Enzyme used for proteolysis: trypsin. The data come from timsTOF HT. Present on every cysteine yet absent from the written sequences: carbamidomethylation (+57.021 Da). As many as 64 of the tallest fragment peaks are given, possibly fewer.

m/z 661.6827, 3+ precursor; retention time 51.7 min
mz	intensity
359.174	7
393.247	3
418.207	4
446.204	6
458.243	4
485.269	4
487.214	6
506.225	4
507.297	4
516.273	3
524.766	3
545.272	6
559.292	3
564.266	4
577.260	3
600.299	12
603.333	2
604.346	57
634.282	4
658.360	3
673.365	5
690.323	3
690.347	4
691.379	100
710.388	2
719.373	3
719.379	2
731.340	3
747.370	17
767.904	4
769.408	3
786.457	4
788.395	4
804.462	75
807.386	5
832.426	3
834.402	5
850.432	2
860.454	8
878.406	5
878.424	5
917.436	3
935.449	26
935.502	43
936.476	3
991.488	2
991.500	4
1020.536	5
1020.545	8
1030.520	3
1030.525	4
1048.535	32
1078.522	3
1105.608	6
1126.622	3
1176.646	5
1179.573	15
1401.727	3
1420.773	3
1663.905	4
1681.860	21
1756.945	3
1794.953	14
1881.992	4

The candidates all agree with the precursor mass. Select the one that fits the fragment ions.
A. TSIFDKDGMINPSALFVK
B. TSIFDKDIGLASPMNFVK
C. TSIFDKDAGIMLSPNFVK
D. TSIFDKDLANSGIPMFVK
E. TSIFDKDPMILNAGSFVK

The peptide is TSIFDKDAGIMLSPNFVK (C). Matched b and y ions stand at 9 for A, 11 for B, 21 for C, 10 for D and 9 for E.

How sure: 99%
Ion assignments:
359.174	int. PNF
393.247	y3
446.204	int. SPNF
458.243	int. PNFV
506.225	int. FDKD
507.297	y4
524.766	b10²⁺
564.266	b5
604.346	y5
673.365	y6-H2O
690.347	b13²⁺
691.379	y6
710.388	y13²⁺
767.904	y14²⁺
786.457	y7-H2O
804.462	y7
807.386	b7
832.426	y15-H2O²⁺
850.432	a8
878.424	b8
917.436	b9-H2O
935.449	b9
935.502	y8
1020.536	a10
1030.520	b10-H2O
1048.535	b10
1105.608	y10
1176.646	y11
1179.573	b11
1681.860	y15
1794.953	y16
1881.992	y17